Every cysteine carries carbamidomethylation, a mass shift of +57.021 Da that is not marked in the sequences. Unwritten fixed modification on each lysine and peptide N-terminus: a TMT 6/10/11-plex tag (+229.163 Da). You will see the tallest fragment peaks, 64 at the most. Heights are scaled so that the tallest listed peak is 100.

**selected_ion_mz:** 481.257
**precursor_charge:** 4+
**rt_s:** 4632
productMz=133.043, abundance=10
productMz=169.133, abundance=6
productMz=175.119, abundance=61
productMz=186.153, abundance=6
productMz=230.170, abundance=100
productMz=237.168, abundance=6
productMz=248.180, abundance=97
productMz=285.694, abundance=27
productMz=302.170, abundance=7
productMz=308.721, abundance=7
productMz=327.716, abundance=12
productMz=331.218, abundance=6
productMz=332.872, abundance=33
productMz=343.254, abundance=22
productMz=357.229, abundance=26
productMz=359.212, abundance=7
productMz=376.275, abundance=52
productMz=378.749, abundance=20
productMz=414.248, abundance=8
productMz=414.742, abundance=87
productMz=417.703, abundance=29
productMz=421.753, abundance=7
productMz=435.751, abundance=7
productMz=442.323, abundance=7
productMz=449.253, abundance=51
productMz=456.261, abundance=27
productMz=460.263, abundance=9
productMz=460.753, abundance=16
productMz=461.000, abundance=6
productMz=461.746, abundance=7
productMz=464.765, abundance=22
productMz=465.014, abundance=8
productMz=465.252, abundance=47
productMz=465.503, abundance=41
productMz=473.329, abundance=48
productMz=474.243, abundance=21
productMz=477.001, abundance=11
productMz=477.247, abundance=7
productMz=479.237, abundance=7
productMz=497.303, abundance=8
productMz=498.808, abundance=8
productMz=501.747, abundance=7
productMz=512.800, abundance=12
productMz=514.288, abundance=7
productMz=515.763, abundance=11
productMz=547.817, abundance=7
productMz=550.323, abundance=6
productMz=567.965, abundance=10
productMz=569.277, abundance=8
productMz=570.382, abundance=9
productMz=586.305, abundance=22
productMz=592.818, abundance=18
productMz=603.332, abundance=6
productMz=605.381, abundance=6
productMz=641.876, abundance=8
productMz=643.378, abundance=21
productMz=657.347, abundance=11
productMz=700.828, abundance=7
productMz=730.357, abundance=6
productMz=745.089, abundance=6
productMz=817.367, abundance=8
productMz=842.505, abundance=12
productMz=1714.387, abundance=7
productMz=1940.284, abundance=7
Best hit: IVRDDM[Oxidation]LCAGNTRR
Conf.: 90%
Could also be: none
Modifications: oxidation on M6
Backbone bonds with an ion: 9 of 13
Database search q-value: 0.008
Observed mass: 1920.999 Da
Ion assignments: imm(C(cam)) (133.04), y_1 (175.12), tag ion (230.17), y_5^2+ (302.17), y_2 (331.22), b_1 (343.25), b_4^2+ (357.23), b_5^2+ (414.74), y_7^2+ (417.70), b_2 (442.32), parent-CH4SO^4+ (465.25), parent-CH4SO^4+ iso1 (465.50), y_8^2+ (474.24), parent-NH3^4+ (477.00), parent-NH3^4+ iso1 (477.25), y_5-NH3 (586.31), y_5 (603.33), y_6-NH3 (657.35), y_7-NH3 (817.37)

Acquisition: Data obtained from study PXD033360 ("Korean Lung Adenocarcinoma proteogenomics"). The sample derives from Homo sapiens. Conditions of this sample: material: lung tissue; clinical group: never-smoker lung adenocarcinoma without EGFR or ALK alteration; extract: tryptic peptides, high-pH reversed-phase fraction, global proteome; fraction: 23. The proteins were cleaved with trypsin. MS instrument: Q Exactive | fragmentation: HCD.